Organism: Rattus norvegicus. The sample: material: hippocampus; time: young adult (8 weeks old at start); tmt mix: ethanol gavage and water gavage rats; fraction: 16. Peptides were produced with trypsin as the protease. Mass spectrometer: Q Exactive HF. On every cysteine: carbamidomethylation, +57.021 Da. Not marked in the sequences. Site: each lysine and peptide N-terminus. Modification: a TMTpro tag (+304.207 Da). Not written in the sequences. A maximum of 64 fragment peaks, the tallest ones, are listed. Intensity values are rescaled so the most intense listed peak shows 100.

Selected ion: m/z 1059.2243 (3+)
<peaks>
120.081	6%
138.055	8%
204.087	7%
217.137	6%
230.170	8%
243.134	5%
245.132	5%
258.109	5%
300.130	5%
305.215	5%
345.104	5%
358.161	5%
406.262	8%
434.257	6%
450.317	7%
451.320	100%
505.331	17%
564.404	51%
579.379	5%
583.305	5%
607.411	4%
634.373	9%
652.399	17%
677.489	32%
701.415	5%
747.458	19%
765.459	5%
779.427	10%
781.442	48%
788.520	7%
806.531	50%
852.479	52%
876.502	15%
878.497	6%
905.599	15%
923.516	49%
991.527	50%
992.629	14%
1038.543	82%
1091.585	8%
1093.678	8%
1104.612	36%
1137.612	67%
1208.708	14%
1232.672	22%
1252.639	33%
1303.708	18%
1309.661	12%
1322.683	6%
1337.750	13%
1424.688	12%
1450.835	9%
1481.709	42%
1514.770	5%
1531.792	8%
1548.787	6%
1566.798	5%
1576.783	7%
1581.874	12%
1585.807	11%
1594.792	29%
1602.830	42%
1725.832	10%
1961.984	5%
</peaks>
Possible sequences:
#1 TVFEAADVDGN[Deamidated]GIMLEDTSVELIK [0.99]
Elemental formula: C127[13C]14H229N27[15N]4O48S; Intensity explained: 73%; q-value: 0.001; From protein: Inactive phospholipase C-like protein 1 (Plcl1, Q62688); Position in protein: 247-270; Observed mass: 3174.651 Da; Residues whose order the peaks leave open: none
Explained peaks: 451.32 y1 | 564.40 y2 | 677.49 y3 | 806.53 y4 | 905.60 y5 | 992.63 y6 | 1093.68 y7 | 1208.71 y8 | 1337.75 y9 | 1450.84 y10 | 1581.87 y11 | 876.50 y13^2 | 406.26 b1 | 505.33 b2 | 652.40 b3 | 781.44 b4 | 852.48 b5 | 923.52 b6 | 1038.54 b7 | 1137.61 b8 | 1252.64 b9 | 1309.66 b10 | 1424.69 b11 | 1481.71 b12 | 1594.79 b13 | 1725.83 b14 | 788.52 y4-H2O | 1576.78 b13-H2O | 1566.80 a13 | 217.14 int(IM-CO) | 243.13 int(LE) | 245.13 int(IM) | 258.11 int(AAD) | 345.10 int(DGN[Deamidated]G) | 358.16 int(LED) | 120.08 Imm-F | 305.22 intact tag